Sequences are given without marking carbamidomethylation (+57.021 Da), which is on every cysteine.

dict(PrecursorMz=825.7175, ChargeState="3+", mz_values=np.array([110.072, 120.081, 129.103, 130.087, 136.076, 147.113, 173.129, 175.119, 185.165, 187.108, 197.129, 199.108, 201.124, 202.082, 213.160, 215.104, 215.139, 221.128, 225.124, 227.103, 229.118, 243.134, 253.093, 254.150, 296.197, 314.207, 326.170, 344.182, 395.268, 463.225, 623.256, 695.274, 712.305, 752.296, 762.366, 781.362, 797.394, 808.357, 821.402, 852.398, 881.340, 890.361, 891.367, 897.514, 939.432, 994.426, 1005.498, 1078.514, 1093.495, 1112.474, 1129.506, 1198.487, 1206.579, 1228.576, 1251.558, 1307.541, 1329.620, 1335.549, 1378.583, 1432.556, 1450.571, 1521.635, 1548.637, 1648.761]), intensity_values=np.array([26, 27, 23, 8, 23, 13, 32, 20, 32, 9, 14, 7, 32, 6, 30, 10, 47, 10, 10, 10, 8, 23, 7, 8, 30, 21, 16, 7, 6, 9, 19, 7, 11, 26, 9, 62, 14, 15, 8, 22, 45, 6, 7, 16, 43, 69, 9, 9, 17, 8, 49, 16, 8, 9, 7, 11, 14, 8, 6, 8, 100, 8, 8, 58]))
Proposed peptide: ELTFGTSKEEM(+15.99)LVIEECSNSR 99%
Molecular formula: C102H167N27O40S2
Intensity explained: 28%
Backbone bonds with an ion: 10 of 20
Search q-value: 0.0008
Measured neutral mass: 2474.131 Da
Stretches of unproven order: E1-L2, F4-M11, S18-S20
Annotation: 994.426 y8, 215.139 a2, 881.340 y7, 120.081 imm. F, 752.296 y6, 243.134 b2, 175.119 y1, 623.256 y5, 1093.495 y9, 326.170 b3-H2O, 225.124 b2-H2O, 463.225 y4, 1206.579 y10, 344.182 b3, 1251.558 b11-H2O

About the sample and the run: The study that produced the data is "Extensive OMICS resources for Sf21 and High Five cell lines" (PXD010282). Species in the dataset: Spodoptera frugiperda and Trichoplusia ni. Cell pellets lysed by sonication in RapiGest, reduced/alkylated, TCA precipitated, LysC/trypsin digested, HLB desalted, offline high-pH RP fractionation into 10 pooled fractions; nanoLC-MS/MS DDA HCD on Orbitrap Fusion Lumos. The sample: strain: Sf21; material: cells; extract: tryptic peptides, high pH reversed-phase prefractionated; method: MaxQuant Andromeda peak list, HCD FTMS. Peptides were produced with trypsin as the protease. Fragment m/z values are singly charged equivalents where a charge could be assigned, and as recorded otherwise.